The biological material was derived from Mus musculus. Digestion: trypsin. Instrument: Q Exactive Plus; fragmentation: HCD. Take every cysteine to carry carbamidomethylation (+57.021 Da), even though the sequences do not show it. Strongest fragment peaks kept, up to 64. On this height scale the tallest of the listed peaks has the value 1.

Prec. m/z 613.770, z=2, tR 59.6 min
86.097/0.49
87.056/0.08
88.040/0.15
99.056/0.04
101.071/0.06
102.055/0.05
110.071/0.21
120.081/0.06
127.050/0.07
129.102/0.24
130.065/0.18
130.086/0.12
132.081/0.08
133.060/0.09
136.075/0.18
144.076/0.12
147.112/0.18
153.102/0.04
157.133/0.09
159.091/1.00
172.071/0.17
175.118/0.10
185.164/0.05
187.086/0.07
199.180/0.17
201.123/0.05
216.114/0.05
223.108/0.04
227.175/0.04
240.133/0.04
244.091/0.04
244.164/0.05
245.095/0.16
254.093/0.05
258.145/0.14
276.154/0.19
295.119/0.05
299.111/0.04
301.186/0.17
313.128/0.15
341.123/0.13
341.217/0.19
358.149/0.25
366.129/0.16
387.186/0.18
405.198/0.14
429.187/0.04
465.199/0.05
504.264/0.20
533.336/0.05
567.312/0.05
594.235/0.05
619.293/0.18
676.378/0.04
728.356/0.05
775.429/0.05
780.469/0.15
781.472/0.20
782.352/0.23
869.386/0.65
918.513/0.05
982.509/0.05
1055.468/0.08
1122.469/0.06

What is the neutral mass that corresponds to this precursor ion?
Multiplying (m/z − 1.00728) by 2 gives a neutral mass of 1225.525 Da.

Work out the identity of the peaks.
a1+ at 87.06, imm(D) at 88.04, imm(E) at 102.06, y1-H2O+ at 129.10, y1-NH3+ at 130.09, imm(Y) at 136.08, a2+ at 144.08, y1+ at 147.11, imm(W) at 159.09, b2+ at 172.07, y2-H2O+ at 258.15, y2+ at 276.15, b3-NH3+ at 341.12, b3+ at 358.15, internal-SYD at 366.13, y3-H2O+ at 387.19, y3+ at 405.20, internal-SYDV at 465.20, y4+ at 504.26, y5+ at 619.29, y6+ at 782.35, y7+ at 869.39, y8+ at 1055.47

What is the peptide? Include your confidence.
NGWSYDVEEK
How sure: 99%
Other contenders: nothing close

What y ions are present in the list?
y1, y2, y3, y4, y5, y6, y7 and y8.